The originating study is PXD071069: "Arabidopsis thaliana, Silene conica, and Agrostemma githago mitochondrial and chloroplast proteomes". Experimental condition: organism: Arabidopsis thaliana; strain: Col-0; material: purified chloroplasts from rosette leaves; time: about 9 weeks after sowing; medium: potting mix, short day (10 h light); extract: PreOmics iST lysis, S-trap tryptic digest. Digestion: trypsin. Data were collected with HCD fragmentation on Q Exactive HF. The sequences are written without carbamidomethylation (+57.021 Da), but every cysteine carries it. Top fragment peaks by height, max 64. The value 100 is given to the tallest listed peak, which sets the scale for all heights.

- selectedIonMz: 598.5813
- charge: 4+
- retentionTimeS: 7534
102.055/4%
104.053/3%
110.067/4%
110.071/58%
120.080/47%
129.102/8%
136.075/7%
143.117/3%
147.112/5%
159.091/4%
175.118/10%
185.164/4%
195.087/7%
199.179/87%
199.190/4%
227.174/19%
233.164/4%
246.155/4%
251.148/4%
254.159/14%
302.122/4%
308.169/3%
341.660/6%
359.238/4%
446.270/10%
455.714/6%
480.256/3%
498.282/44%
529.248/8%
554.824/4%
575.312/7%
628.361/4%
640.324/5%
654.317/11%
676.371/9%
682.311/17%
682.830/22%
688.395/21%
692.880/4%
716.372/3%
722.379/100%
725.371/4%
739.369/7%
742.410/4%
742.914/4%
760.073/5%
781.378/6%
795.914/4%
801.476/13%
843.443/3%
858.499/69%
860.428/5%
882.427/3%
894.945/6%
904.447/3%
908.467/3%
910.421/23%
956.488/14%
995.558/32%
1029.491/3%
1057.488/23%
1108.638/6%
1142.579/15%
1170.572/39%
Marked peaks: y1 +R at 175.12; y2 +A at 246.16; y3 +I at 359.24; y4 +S at 446.27; y5 +E at 575.31; y6 +L at 688.40; y7 +I at 801.48; y8 +G at 858.50; y9 +H at 995.56; y9^2+ at 498.28; y10 +L at 1108.64; y10^2+ at 554.82; y11^2+ +F at 628.36; y12^2+ +E at 692.88; y13^2+ +V at 742.41; y15^2+ +SD at 843.44; y17^2+ +PE at 956.49; y19^3+ +PR at 722.38; y20^3+ +L at 760.07; b2 +LL at 227.17; b14^2+ at 795.91; a2 at 199.18; internal HG at 195.09; internal LH at 251.15; internal PR at 254.16; internal LHG at 308.17; internal PRPE at 480.26; internal PRPESD at 682.31; imm(E) at 102.06; imm(H) at 110.07; imm(F) at 120.08; y13^2+ isotope at 742.91
First choice: LLPRPESDVEFLHGILESIAR - very high
Modified residues: none; Elemental formula: C108H175N29O32; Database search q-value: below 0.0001; Residues whose order the peaks leave open: P3-R4, P5-E6, S7-D8